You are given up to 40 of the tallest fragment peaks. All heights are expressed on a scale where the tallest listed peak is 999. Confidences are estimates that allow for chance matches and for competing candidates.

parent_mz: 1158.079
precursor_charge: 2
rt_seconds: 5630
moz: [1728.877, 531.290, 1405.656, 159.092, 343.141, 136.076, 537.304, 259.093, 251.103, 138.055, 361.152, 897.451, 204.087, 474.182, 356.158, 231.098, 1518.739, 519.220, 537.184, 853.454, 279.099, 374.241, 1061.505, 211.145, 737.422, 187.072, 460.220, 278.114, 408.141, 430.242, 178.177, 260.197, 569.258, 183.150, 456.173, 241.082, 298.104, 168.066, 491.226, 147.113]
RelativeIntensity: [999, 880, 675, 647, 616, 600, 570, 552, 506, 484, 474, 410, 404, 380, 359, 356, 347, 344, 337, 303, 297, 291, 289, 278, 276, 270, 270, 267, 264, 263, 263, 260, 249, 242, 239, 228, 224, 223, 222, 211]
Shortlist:
- TEGADIPIIGGM(ox)VAAWADTPSAR - 0.80
- TEGADIPIIGGMVAAW(ox)ADTPSAR - 0.10
Observed mass: 2314.143 Da
Fragment annotation for the first candidate:
  159.092 imm W
  231.098 b2
  361.152 internal GGM(ox)V
  430.242 y4
  456.173 b5-H2O
  474.182 b5
  531.290 y5
  569.258 b6-H2O
  1405.656 y14
  1518.739 y15
  1728.877 y17

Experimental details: The proteins underwent trypsin digestion. Instrument: Orbitrap Fusion Lumos (fragmentation by HCD).